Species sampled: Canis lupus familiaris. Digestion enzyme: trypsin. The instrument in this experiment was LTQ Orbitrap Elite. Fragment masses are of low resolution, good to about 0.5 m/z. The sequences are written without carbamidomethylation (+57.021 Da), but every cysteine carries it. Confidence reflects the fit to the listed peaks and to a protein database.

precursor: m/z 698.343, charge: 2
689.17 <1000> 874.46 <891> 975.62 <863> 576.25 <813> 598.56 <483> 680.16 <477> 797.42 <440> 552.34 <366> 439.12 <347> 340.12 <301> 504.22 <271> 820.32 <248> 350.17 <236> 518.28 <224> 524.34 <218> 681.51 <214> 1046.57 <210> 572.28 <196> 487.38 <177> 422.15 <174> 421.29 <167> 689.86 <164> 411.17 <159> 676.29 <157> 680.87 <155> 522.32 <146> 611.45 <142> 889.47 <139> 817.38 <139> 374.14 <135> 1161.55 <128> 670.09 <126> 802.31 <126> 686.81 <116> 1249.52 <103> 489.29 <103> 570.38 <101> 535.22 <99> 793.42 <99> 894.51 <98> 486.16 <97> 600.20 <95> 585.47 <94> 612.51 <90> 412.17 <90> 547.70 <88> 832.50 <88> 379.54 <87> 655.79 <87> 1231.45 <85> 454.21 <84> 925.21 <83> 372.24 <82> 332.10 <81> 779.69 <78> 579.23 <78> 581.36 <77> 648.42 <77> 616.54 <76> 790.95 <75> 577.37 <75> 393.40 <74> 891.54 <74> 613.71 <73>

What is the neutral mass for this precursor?
Neutral mass = 2 × (m/z − 1.00728) = 1394.671 Da.

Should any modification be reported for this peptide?
None.

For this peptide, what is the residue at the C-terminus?
That is lysine (K).

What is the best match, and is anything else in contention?
* FSDATGQISDLNK, 99%

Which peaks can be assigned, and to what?
b3-H2O (332.10), b3 (350.17), y3 (374.14), a4 (393.40), b4 (421.29), y4 (489.29), b5-H2O (504.22), b5 (522.32), y5 (576.25), y5 iso1 (577.37), b6 (579.23), y11++ (581.36), b8-H2O (802.31), y7 (817.38), b8 (820.32), y8 (874.46), b9-H2O (889.47), y9 (975.62), y10 (1046.57), y11 (1161.55), b12-H2O or y12-NH3 (1231.45), b12 (1249.52)

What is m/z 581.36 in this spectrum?
The signal at m/z 581.36 corresponds to y11++, namely the last 11 residues (DATGQISDLNK), charge 2+.

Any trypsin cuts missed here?
There are none.

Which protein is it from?
Phosphatidylinositol 4-kinase alpha (PI4KA, A0A8C0PHD8), residues 1349 to 1361.

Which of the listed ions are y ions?
y3, y4, y5, y7, y8, y9, y10 and y11.